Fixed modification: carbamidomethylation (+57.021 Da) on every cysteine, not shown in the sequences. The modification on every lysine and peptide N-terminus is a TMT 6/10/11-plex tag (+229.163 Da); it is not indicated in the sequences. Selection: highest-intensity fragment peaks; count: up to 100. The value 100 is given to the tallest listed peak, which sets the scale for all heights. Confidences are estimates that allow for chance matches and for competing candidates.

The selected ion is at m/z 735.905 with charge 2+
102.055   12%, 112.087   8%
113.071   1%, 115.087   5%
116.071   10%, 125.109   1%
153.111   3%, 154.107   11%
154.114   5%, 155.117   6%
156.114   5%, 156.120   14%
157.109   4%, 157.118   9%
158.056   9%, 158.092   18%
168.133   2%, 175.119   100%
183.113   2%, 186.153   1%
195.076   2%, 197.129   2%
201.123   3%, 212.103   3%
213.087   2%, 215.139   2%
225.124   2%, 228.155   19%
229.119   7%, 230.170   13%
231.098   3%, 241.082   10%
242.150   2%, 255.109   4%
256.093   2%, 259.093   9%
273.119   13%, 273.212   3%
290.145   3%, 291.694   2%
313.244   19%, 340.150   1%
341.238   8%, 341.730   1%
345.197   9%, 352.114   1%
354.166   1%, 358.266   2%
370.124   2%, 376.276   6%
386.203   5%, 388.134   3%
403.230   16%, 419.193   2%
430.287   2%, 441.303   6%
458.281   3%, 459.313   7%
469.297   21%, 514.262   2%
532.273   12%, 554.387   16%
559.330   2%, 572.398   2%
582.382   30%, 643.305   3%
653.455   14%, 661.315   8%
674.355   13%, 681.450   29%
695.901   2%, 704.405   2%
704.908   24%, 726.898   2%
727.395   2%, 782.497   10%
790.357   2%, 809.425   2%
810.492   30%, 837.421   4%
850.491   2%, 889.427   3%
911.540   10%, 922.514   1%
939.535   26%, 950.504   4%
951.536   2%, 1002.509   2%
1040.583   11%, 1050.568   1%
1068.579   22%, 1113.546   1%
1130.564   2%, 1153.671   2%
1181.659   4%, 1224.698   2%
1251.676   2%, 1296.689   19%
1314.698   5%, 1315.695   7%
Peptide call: VQPE[Methyl]IEELDR, 80%
Assigned peaks: 102.055 -> Imm-E | 112.087 -> Imm-R-NH3 | 157.109 -> y1-H2O+ | 158.092 -> y1-NH3+ | 175.119 -> y1+ | 230.170 -> intact tag | 273.119 -> y2-NH3+ | 290.145 -> y2+ | 386.203 -> y3-NH3+ | 403.230 -> y3+ | 514.262 -> y4-H2O+ | 532.273 -> y4+ | 643.305 -> y5-H2O+ | 661.315 -> y5+ | 726.898 -> precursor-H2O++ | 727.395 -> precursor-NH3++ | 782.497 -> a5+ | 810.492 -> b5+ | 911.540 -> a6+ | 922.514 -> b6-NH3+ | 939.535 -> b6+ | 1040.583 -> a7+ | 1050.568 -> b7-H2O+ | 1068.579 -> b7+ | 1153.671 -> a8+ | 1181.659 -> b8+ | 1296.689 -> b9+

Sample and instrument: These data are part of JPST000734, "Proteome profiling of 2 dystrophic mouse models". Species of origin: Mus musculus. Protease used: trypsin. The instrument was Q Exactive, and the fragmentation method was HCD.